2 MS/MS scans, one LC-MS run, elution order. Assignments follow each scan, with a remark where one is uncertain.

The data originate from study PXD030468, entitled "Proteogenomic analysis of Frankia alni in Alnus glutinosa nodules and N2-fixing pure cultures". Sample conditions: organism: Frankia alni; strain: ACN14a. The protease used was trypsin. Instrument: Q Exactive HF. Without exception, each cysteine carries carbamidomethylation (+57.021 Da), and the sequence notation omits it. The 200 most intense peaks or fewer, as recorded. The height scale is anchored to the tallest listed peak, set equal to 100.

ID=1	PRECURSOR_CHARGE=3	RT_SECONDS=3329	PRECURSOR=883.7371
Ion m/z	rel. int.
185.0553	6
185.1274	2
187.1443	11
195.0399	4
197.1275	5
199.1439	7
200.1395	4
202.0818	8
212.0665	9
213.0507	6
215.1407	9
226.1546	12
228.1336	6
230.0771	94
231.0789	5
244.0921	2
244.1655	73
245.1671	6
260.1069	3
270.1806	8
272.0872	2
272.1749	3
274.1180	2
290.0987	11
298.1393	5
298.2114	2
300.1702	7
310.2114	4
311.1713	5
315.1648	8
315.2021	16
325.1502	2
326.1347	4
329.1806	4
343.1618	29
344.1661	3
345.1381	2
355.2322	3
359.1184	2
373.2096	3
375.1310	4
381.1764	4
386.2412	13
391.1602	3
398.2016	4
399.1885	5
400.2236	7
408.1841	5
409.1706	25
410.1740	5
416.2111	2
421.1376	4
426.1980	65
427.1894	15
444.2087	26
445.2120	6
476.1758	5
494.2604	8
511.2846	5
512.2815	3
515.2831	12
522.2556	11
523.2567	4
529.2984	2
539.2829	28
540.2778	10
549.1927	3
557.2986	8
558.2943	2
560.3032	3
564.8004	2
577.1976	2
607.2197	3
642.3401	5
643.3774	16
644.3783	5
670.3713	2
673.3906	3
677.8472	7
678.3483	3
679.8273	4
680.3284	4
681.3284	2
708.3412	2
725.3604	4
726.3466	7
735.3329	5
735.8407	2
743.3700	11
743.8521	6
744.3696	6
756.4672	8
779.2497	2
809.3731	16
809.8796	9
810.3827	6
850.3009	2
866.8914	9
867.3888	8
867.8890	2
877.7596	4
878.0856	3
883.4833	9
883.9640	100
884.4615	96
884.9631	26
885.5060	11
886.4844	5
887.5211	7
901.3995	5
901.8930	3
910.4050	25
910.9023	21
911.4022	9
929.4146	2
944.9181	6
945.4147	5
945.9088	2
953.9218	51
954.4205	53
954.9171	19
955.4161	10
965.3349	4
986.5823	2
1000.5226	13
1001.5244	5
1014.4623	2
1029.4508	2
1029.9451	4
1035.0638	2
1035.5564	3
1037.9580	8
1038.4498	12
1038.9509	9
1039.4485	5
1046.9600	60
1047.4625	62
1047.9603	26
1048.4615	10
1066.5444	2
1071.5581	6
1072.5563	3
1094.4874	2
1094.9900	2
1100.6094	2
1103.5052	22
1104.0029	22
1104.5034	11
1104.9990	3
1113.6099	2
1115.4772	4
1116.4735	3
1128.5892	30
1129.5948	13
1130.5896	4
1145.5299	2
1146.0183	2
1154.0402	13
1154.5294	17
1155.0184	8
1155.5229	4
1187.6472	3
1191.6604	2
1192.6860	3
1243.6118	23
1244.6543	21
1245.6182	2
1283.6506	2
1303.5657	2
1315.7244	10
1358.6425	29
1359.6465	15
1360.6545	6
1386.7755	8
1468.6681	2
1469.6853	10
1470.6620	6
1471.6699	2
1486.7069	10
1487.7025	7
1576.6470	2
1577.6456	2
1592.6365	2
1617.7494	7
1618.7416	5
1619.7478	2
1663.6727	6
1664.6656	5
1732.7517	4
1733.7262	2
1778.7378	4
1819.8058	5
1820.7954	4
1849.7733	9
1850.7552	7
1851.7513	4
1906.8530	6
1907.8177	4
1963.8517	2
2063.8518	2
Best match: DNLTLWTSDAN(deam)DDGGDEIKEAAAPK via the M+2 peak
How sure: likely
Alternative assignments: DNLTLWTSDANDDGGDEIKEAAAPK via the M+3 peak (long shot)
The extra dalton could be deamidation or an isotope peak.
Observed mass: 2648.189 Da (M+2 peak)
Marked peaks (top candidate): 202.0818 a(2); 212.0665 b(2)-H2O; 213.0507 b(2)-NH3; 226.1546 y(2)-H2O; 230.0771 b(2); 231.0789 b(2)+i; 244.1655 y(2); 245.1671 y(2)+i; 311.1713 internal AAAP; 315.1648 a(3); 315.2021 y(3); 325.1502 b(3)-H2O; 326.1347 b(3)-NH3; 329.1806 internal NLT; 343.1618 b(3); 344.1661 b(3)+i; 359.1184 internal GGDE; 386.2412 y(4); 416.2111 a(4); 426.1980 b(4)-H2O; 444.2087 b(4); 445.2120 b(4)+i; 529.2984 a(5); 539.2829 b(5)-H2O; 557.2986 b(5); 564.8004 y(11)²⁺; 708.3412 y(14)²⁺; 725.3604 b(6)-H2O; 726.3466 b(6)-NH3; 743.3700 b(6); 744.3696 b(6)+i; 1029.4508 b(9)-NH3; 1071.5581 y(10); 1072.5563 y(10)+i; 1128.5892 y(11); 1129.5948 y(11)+i; 1130.5896 y(11)+2i; 1576.6470 b(15); 1577.6456 b(15)+i

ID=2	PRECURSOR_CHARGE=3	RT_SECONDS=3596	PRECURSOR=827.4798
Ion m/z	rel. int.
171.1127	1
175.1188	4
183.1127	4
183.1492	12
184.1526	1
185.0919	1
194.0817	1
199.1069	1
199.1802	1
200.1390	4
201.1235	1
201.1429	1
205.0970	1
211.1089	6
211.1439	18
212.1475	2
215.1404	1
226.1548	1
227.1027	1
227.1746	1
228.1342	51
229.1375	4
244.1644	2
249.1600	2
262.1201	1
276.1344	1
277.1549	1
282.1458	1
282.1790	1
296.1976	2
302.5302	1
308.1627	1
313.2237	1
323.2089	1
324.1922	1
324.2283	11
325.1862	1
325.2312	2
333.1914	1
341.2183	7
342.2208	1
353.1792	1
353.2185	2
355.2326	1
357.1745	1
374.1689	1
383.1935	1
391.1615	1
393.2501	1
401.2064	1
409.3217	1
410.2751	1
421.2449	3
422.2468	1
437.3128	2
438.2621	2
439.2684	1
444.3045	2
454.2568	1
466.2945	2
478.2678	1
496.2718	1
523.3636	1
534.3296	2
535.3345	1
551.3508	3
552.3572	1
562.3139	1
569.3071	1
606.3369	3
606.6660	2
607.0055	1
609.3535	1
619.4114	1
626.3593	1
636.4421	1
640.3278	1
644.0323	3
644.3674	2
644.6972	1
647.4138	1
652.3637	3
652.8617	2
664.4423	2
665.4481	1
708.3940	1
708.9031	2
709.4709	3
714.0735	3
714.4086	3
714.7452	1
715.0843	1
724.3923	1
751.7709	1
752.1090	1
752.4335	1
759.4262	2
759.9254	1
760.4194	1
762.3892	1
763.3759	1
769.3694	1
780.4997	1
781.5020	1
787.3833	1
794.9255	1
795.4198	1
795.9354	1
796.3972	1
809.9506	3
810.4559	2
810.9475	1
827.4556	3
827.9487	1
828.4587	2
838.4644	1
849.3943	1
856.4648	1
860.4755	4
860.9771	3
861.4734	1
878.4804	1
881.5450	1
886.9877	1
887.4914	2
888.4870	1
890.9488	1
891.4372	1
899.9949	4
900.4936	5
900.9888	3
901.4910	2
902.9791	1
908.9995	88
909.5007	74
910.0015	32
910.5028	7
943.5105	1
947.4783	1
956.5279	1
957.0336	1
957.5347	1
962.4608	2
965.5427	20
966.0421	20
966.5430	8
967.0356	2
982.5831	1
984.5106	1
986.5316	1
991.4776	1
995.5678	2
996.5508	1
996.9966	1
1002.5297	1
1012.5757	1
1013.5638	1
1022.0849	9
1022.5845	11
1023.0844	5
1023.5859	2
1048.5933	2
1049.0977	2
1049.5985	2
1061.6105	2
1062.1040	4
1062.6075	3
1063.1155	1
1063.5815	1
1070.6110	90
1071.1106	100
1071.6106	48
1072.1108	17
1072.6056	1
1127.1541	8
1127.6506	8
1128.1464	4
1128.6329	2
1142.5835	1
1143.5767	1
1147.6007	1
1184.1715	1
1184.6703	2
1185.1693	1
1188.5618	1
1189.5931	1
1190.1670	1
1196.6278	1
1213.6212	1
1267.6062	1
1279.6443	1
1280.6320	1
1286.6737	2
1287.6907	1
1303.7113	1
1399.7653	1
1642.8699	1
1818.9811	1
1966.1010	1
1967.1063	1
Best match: LNLPILPTTTIGSFPQTVE(me)LRR
How sure: likely
Alternative assignments: LNLPILPTTTIGSFPQTVELR(me)R (long shot)
These differ only in where the modification sits.
Observed mass: 2479.418 Da
Marked peaks (top candidate): 171.1127 internal IG; 175.1188 y(1); 183.1127 internal TV-H2O; 183.1492 internal LP-CO; 184.1526 internal LP-CO+i; 199.1069 internal PT; 199.1802 internal IL-CO; 200.1390 a(2); 201.1235 internal TV; 201.1429 a(2)+i; 211.1089 b(2)-NH3; 211.1439 internal LP; 212.1475 internal LP+i; 215.1404 internal TI; 227.1746 internal IL; 228.1342 b(2); 229.1375 b(2)+i; 313.2237 a(3); 323.2089 b(3)-H2O; 324.1922 b(3)-NH3; 324.2283 internal LPI; 325.1862 internal NLP; 325.2312 internal LPI+i; 341.2183 b(3); 342.2208 b(3)+i; 401.2064 internal PTTT; 421.2449 b(4)-NH3; 422.2468 b(4)-NH3+i; 437.3128 internal LPIL; 444.3045 y(3); 523.3636 a(5); 534.3296 b(5)-NH3; 535.3345 b(5)-NH3+i; 551.3508 b(5); 552.3572 b(5)+i; 636.4421 a(6); 647.4138 b(6)-NH3; 652.3637 y(11)²⁺; 652.8617 y(11)²⁺+i; 664.4423 b(6); 665.4481 b(6)+i; 708.9031 y(12)²⁺; 714.0735 y(19)³⁺; 714.4086 y(19)³⁺+i; 714.7452 y(19)³⁺+2i; 715.0843 y(19)³⁺+3i; 751.7709 y(20)³⁺; 752.1090 y(20)³⁺+i; 759.4262 y(13)²⁺; 759.9254 y(13)²⁺+i; 809.9506 y(14)²⁺; 810.4559 y(14)²⁺+i; 860.4755 y(15)²⁺; 860.9771 y(15)²⁺+i; 861.4734 y(15)²⁺+2i; 899.9949 y(16)-H2O²⁺; 900.4936 y(16)-NH3²⁺; 900.9888 y(16)-NH3²⁺+i; 901.4910 y(16)-NH3²⁺+2i; 908.9995 y(16)²⁺; 909.5007 y(16)²⁺+i; 910.0015 y(16)²⁺+2i; 910.5028 y(16)²⁺+3i; 957.0336 y(17)-NH3²⁺; 957.5347 y(17)-NH3²⁺+i; 965.5427 y(17)²⁺; 966.0421 y(17)²⁺+i; 966.5430 y(17)²⁺+2i; 995.5678 y(8)-NH3; 1013.5638 y(18)-NH3²⁺; 1022.0849 y(18)²⁺; 1022.5845 y(18)²⁺+i; 1023.0844 y(18)²⁺+2i; 1023.5859 y(18)²⁺+3i; 1061.6105 y(19)-H2O²⁺; 1062.1040 y(19)-NH3²⁺; 1062.6075 y(19)-NH3²⁺+i; 1063.1155 y(19)-NH3²⁺+2i; 1070.6110 y(19)²⁺; 1071.1106 y(19)²⁺+i; 1071.6106 y(19)²⁺+2i; 1072.1108 y(19)²⁺+3i; 1127.1541 y(20)²⁺; 1127.6506 y(20)²⁺+i; 1128.1464 y(20)²⁺+2i; 1184.1715 y(21)²⁺; 1184.6703 y(21)²⁺+i; 1185.1693 y(21)²⁺+2i; 1303.7113 y(11); 1399.7653 y(12)-NH3